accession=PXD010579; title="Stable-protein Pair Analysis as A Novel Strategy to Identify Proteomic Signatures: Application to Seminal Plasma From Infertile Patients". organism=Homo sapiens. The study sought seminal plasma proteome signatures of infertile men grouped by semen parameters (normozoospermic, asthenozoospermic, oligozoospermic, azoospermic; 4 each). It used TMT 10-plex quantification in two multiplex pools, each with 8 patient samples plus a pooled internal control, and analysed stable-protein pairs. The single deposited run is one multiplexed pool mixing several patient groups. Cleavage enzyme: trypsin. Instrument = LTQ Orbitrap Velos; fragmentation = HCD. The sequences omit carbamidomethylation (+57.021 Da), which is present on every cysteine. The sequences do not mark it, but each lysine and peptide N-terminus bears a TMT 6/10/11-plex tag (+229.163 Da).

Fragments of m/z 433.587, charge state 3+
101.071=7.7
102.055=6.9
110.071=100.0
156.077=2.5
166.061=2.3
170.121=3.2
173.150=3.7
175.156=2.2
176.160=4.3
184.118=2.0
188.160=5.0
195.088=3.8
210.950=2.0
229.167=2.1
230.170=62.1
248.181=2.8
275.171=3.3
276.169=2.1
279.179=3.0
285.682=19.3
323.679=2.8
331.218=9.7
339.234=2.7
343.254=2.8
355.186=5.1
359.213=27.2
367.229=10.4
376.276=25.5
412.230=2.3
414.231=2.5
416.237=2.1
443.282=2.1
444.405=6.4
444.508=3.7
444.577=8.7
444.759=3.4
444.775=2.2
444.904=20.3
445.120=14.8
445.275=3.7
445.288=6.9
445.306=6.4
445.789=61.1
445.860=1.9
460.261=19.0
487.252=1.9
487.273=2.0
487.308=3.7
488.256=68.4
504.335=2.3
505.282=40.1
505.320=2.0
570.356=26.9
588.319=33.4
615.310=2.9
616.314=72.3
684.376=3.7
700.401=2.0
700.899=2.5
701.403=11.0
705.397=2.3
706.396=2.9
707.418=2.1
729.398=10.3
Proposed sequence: EEQIHGK, 75%
Observed mass: 1297.739 Da
Annotation: 376.28 y1 +K; 570.36 y3 +HG; 285.68 y3^2; 359.21 b1 +E; 488.26 b2 +E; 616.31 b3 +Q; 729.40 b4 +I; 331.22 a1; 460.26 a2; 588.32 a3; 701.40 a4; 195.09 internal-HG; 101.07 Imm-Q; 102.06 Imm-E; 110.07 Imm-H; 230.17 cleaved tag